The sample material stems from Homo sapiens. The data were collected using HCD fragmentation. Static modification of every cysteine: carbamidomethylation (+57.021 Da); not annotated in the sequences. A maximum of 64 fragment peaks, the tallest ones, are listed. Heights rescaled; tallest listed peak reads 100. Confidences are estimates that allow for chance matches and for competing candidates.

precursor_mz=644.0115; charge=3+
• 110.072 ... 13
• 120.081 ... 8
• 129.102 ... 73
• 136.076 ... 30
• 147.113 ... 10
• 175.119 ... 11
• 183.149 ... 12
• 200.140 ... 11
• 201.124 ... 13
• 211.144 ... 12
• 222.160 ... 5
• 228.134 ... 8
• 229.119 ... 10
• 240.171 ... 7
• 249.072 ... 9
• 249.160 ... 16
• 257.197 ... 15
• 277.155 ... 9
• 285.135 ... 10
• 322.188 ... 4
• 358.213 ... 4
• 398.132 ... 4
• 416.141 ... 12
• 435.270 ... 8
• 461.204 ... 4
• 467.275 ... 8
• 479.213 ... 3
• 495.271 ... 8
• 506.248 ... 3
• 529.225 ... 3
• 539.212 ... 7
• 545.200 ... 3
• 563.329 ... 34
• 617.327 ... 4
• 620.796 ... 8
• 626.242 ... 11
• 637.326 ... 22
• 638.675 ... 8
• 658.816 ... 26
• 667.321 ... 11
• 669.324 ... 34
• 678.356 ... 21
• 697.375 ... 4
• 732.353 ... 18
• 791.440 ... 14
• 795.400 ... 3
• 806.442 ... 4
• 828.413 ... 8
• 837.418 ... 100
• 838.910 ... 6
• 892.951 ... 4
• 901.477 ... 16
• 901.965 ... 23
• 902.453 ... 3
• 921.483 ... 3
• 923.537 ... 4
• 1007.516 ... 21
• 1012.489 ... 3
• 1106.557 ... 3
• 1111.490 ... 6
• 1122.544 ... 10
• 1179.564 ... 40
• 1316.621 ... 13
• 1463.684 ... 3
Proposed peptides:
#1 KKPLFHGDSEIDQLFR - firm
Modifications: none
Explained intensity: 63%
Cleavages seen: 12 of 15
From protein: Cyclin-dependent kinase 1 (CDK1, P06493)
Position in protein: 200-215
Species: Homo sapiens
Neutral mass: 1929.013 Da
Stretches of unproven order: P3-L4, S9-E10
Identified fragments:
Imm-H: 110.072
Imm-F: 120.081
b_2++: 129.102
y_1: 175.119
int PL-CO: 183.149
int ID-CO: 201.124
int PL: 211.144
int ID: 229.119
b_2-NH3: 240.171
b_2: 257.197
int FH: 285.135
y_2: 322.188
int PLF: 358.213
y_3: 435.270
int PLFH: 495.271
y_4: 563.329
y_11++: 658.816
int PLFHGD: 667.321
y_5: 678.356
y_12++: 732.353
y_6: 791.440
y_14-H2O++: 828.413
y_14++: 837.418
y_15-NH3++: 892.951
y_8: 1007.516
y_9: 1122.544
y_10: 1179.564
y_11: 1316.621
y_12: 1463.684